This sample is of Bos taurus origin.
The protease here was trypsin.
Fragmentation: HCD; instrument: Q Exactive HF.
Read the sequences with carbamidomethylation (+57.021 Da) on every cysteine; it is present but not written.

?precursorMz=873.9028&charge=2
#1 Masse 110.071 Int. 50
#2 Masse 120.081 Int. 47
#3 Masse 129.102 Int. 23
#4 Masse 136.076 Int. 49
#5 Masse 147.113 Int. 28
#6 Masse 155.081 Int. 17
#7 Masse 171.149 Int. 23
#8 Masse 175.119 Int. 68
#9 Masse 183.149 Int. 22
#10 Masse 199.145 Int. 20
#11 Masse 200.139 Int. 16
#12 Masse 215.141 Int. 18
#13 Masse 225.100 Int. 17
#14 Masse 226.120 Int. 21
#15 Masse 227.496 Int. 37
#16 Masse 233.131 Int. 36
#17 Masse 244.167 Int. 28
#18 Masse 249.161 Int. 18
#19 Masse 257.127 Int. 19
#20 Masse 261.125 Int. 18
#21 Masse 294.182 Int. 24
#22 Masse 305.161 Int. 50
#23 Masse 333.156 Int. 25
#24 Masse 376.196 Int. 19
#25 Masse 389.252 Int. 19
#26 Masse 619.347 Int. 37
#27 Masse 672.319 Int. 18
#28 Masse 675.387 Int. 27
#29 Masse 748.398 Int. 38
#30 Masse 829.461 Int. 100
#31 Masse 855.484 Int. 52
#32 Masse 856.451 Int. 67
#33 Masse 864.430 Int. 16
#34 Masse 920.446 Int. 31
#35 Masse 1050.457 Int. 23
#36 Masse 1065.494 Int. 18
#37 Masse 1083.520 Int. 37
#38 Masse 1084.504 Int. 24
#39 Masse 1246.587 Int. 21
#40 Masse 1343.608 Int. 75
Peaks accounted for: 147.11 (y1), 294.18 (y2), 619.35 (y5), 748.40 (y6), 920.45 (y8), 1083.52 (y9), 1246.59 (y10), 1343.61 (y11), 672.32 (y11^2), 333.16 (b4), 129.10 (y1-H2O), 1065.49 (y9-H2O), 305.16 (a4), 120.08 (imm F), 136.08 (imm Y)
Possible sequences:
#1 AGGFAPYYGDEPIDFK, 99%
Modified residues: none; Elemental formula: C83H111N17O25; Mass error: -1.5 ppm; Matched intensity: 40%; Backbone bonds with an ion: 9 of 15; Taxon: Bos taurus; Observed mass: 1745.791 Da; Stretches of unproven order: A1-F4, G9-D10, P12-D14